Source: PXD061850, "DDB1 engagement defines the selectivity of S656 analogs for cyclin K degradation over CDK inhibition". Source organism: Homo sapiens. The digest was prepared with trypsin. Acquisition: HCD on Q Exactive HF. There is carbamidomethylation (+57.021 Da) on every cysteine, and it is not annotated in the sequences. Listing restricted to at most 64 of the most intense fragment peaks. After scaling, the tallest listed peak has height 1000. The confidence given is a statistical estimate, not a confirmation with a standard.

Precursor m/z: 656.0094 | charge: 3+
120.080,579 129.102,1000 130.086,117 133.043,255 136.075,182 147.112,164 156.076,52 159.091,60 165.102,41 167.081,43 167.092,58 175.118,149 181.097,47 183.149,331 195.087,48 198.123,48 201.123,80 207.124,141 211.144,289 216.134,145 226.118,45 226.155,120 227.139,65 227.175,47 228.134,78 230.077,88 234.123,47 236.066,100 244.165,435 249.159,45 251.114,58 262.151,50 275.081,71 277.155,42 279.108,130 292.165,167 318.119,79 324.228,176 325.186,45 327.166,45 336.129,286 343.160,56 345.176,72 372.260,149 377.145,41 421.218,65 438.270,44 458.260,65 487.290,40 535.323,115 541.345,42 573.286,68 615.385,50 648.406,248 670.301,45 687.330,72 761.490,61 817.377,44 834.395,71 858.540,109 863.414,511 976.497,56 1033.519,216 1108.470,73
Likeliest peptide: SKELDNFCNPIIYKPK, probability 99%
Modifications: only the fixed ones; Theoretical neutral mass: 1965.0030 Da; Source protein: Heat shock 70 kDa protein 4L (HSPA4L, O95757); Residues: 775-790; Protein's organism: Homo sapiens
Interpreted peaks:
  147.112 y_1
  244.165 y_2
  372.260 y_3
  535.323 y_4
  648.406 y_5
  761.490 y_6
  858.540 y_7
  216.134 b_2
  345.176 b_3
  458.260 b_4
  573.286 b_5
  687.330 b_6
  834.395 b_7
  1108.470 b_9
  129.102 y_1-H2O
  130.086 y_1-NH3
  226.155 y_2-H2O
  227.139 y_2-NH3
  198.123 b_2-H2O
  327.166 b_3-H2O
  670.301 b_6-NH3
  817.377 b_7-NH3
  324.228 int PII
  325.186 int NPI
  343.160 int LDN
  377.145 int DNF
  438.270 int NPII
  487.290 int PIIY
  615.385 int PIIYK
  120.080 immonium F
  133.043 immonium C(cam)
  136.075 immonium Y